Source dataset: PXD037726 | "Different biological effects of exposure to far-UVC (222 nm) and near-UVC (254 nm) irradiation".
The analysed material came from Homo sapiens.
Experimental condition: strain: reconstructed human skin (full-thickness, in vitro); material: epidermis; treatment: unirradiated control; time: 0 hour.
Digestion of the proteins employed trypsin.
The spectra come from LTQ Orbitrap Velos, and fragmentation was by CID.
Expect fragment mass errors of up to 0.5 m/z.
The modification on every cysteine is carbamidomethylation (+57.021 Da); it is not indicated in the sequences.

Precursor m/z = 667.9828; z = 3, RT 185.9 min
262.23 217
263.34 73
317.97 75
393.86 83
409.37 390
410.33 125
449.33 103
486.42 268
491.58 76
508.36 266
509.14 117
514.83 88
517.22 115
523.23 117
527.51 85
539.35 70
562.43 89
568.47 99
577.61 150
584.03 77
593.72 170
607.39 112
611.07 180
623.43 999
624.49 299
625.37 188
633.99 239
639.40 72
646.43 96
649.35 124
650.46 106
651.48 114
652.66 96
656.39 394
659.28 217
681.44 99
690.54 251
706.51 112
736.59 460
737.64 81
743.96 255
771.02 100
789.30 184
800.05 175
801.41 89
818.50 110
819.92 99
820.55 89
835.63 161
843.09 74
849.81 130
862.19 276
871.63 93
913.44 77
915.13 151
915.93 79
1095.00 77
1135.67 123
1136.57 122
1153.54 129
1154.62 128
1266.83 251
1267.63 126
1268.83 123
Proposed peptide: [+42.0106]-MTELETAMGM[+15.9949]IIDVFSR
Probability correct: 0.55
Also possible: [+42.0106]-MTELETAM[+15.9949]GMIIDVFSR (0.40)
The fragments leave the site open.
Measured neutral mass: 2000.927 Da
Peaks accounted for, taking the likeliest candidate: y2 at 262.23, y3 at 409.37, y3 13C at 410.33, y4 at 508.36, b4 at 517.22, y9²⁺ at 527.51, b10-H2O²⁺ at 568.47, b10²⁺ at 577.61, y10-H2O²⁺ at 584.03, y5 at 623.43, y5 13C at 624.49, b11²⁺ at 633.99, b5 at 646.43, b12-H2O²⁺ at 681.44, b12²⁺ at 690.54, y6 at 736.59, y6 13C at 737.64, y14²⁺ at 800.05, b7 at 818.50, b15-H2O²⁺ at 862.19, b10 at 1153.54